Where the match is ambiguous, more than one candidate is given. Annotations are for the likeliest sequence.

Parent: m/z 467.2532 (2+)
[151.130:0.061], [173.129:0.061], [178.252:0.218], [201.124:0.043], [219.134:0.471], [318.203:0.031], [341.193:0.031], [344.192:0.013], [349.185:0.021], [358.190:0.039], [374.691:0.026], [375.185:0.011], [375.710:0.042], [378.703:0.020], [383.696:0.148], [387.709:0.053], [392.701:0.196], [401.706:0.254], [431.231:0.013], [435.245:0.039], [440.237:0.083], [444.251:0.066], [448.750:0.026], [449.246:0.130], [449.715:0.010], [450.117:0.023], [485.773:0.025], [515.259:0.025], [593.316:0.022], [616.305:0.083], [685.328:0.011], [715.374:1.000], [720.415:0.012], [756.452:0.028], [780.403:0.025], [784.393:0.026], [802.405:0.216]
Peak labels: y2 +SL (219.13) | y3 +V (318.20) | y6 +SST (593.32) | b3 +SPR (341.19) | b5 +SS (515.26) | b6 +T (616.31) | b7 +V (715.37) | b7²⁺ (358.19) | b8 +S (802.41) | b8²⁺ (401.71) | y2-H2O (201.12) | b7-H2O²⁺ (349.19) | b8-H2O (784.39) | b8-H2O²⁺ (392.70) | internal-SSTV (375.19)
Hits: {"SPRSSTVSL": "98%"}
Mods: none
Formula: C38H68N12O15
Precursor mass error: -0.9 ppm
Bonds covered: 5 of 8
Protein: Bridge-like lipid transfer protein family member 3B (BLTP3B, A0JNW5)
Organism: Homo sapiens
Order not fixed by the main ion series: S1-R3

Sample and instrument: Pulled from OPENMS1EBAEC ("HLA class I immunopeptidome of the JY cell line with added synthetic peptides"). This one is from Homo sapiens. Sample conditions: strain: JY cell line. A protease was not used on the sample before the peptides were measured. The peptide ions were fragmented by CID.